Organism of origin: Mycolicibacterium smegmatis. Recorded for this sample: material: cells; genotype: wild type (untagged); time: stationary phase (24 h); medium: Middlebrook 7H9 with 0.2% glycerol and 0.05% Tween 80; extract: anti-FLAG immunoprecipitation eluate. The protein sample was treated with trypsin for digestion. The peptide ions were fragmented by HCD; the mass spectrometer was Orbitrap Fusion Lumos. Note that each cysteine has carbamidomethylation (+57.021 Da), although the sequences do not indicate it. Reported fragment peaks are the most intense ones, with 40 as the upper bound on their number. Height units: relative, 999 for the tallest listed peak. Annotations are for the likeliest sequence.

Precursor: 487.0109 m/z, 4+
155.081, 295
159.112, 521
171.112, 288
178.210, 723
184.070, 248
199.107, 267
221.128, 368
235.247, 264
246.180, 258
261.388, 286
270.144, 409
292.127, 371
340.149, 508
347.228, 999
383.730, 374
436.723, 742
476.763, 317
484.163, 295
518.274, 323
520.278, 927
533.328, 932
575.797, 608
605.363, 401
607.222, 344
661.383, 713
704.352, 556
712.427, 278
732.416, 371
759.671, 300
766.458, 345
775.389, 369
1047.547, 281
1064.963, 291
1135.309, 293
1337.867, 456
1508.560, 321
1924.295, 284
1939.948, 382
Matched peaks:
246.180,y2
347.228,y3
484.163,b5-H2O
533.328,y5
661.383,y7
732.416,y8
Putative peptide: EAADDAKAKLEAAGASVTVK (0.90)
Elemental formula: C82H141N23O31
Intensity explained: 22%
Backbone bonds with an ion: 5 of 19
From protein: Large ribosomal subunit protein bL12 (rplL, I7G5C1)
Protein positions: 111-130
Protein's organism: Mycolicibacterium smegmatis
Stretches of unproven order: E1-A12, G14-A15, S16-V17, V19-K20